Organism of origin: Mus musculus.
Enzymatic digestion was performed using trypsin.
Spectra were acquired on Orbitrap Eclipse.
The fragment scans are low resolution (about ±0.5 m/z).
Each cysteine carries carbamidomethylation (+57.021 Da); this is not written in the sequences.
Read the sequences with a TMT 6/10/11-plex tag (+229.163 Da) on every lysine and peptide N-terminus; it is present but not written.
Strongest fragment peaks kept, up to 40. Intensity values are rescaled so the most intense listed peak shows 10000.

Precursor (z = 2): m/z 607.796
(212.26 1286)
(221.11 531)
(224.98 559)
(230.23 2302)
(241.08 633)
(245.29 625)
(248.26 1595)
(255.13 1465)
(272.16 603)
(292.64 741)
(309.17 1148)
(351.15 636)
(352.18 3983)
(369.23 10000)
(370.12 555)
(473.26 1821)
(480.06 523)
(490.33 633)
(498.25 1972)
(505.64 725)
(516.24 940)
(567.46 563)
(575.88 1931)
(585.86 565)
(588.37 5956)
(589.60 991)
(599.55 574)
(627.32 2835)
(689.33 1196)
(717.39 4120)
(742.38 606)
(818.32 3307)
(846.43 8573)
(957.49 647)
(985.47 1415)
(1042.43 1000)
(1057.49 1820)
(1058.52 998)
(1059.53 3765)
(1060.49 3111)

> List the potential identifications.
1. GGEDEEPPR | 99%

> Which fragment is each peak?
y2+ at 272.16 | y3+ at 369.23 | y4+ at 498.25 | y5+ at 627.32 | y6+ at 742.38 | b3+ at 473.26 | b4+ at 588.37 | b5+ at 717.39 | b6+ at 846.43 | y2-NH3+ at 255.13 | y3-H2O+ at 351.15 | y3-NH3+ at 352.18 | a5+ at 689.33 | y3+ iso1 at 370.12

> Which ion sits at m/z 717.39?
Peak at m/z 717.39, assigned b5+: the first 5 residues (GGEDE), charge 1+.

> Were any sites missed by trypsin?
The peptide contains none.